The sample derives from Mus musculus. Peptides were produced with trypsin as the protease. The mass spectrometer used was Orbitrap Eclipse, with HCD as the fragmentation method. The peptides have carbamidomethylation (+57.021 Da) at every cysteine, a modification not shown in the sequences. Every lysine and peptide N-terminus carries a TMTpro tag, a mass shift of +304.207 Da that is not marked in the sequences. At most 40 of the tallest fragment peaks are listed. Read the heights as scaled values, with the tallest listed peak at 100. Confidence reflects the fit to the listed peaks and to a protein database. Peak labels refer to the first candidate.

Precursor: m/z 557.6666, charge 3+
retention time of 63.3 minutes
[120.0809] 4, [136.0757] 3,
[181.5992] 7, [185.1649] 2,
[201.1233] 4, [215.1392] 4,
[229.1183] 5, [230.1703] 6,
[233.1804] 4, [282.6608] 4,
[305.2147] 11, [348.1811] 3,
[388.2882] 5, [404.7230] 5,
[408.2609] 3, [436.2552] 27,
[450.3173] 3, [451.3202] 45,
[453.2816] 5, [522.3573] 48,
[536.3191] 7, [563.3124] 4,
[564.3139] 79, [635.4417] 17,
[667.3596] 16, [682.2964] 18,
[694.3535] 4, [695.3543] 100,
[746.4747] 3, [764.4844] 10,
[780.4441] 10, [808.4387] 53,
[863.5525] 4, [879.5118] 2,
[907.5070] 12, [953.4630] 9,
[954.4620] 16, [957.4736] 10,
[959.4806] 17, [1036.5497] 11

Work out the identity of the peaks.
451.3202 y1 +K; 522.3573 y2 +A; 635.4417 y3 +L; 764.4844 y4 +E; 863.5525 y5 +V; 436.2552 b1 +M; 564.3139 b2 +Q; 695.3543 b3 +M; 808.4387 b4 +L; 907.5070 b5 +V; 1036.5497 b6 +E; 746.4747 y4-H2O; 408.2609 a1; 536.3191 a2; 667.3596 a3; 780.4441 a4; 879.5118 a5; 201.1233 internal VE-CO; 229.1183 internal VE; 305.2147 tag ion

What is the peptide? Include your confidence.
1. MQMLVELAK (99%)

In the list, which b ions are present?
b1, b2, b3, b4, b5 and b6.

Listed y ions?
y1, y2, y3, y4 and y5.

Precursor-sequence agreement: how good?
Taking 557.6658 as the calculated m/z, the error equals +1.4 ppm.